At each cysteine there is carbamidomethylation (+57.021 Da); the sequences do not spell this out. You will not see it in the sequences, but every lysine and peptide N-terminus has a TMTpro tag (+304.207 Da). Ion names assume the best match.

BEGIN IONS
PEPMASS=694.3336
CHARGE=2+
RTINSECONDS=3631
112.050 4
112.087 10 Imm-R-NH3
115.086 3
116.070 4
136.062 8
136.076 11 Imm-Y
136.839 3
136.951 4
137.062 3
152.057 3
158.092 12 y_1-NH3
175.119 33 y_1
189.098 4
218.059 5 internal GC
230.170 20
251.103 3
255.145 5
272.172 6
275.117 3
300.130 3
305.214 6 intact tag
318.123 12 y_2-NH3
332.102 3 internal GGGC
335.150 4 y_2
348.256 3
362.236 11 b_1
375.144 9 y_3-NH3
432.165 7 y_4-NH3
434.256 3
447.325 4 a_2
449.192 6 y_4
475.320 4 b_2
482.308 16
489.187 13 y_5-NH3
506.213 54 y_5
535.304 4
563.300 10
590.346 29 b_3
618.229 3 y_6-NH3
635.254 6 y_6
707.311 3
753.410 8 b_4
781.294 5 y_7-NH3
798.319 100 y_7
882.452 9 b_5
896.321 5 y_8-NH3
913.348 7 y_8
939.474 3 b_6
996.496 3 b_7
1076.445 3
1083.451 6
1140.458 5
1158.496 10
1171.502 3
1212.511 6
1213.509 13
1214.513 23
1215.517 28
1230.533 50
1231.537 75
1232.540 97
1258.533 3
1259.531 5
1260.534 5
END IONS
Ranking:
1. GLDYEGGGCR - 0.99
Mods: only the fixed ones | Elemental formula: C51[13C]7H91N15[15N]2O20S | Monoisotopic mass: 1386.6523 Da | Precursor mass error: +0.3 ppm | Matched intensity: 46% | Bond coverage: 9 of 9 | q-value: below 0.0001 | Neutral mass: 1386.653 Da | Order not shown by the fragments: none

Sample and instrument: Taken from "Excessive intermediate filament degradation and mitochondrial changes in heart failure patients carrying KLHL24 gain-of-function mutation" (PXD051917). Source species: Homo sapiens. Enzyme: trypsin. The mass spectrometer used was Orbitrap Exploris 480, with HCD as the fragmentation method.